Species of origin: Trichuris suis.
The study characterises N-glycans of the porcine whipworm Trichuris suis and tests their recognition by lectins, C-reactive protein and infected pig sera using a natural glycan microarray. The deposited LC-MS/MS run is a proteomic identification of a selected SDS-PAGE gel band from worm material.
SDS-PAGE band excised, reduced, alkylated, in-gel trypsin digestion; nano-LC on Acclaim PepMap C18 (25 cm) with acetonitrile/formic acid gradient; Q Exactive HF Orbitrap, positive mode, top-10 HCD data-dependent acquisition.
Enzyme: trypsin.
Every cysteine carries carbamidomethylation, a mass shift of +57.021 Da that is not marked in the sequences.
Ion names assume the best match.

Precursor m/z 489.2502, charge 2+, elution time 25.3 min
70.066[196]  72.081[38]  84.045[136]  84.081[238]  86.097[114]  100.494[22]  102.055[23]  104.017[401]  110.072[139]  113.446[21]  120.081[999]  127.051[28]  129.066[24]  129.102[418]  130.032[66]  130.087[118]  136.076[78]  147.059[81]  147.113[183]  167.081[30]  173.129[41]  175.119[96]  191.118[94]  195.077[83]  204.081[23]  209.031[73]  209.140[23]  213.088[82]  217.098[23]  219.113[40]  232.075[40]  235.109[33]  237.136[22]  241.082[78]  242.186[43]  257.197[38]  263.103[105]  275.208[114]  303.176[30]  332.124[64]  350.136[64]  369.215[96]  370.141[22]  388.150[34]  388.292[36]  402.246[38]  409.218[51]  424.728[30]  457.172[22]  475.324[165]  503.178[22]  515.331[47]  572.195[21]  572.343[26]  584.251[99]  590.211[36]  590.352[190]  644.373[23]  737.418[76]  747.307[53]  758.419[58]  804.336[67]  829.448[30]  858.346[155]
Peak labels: 84.045 -> a1; 84.081 -> immonium K-NH3; 86.097 -> immonium L/I; 102.055 -> immonium E; 120.081 -> immonium F; 129.102 -> y1-H2O; 130.087 -> y1-NH3; 147.113 -> y1; 213.088 -> a2; 235.109 -> int(FD-CO); 241.082 -> b2; 242.186 -> int(LK); 257.197 -> y2-H2O; 263.103 -> int(FD); 275.208 -> y2; 332.124 -> int(FDS-H2O); 350.136 -> int(FDS); 369.215 -> y6^2; 370.141 -> b3-H2O; 388.150 -> b3; 388.292 -> y3; 424.728 -> y7-H2O^2; 475.324 -> y4; 503.178 -> b4; 572.195 -> b5-H2O; 572.343 -> y5-H2O; 590.211 -> b5; 590.352 -> y5; 737.418 -> y6
Best hit: [Gln->pyro-Glu]-QEFDSLKK, 0.99
Monoisotopic mass: 976.4866 Da
Mass error: -0.7 ppm
Bonds covered: 6 of 7
Precursor neutral mass: 976.486 Da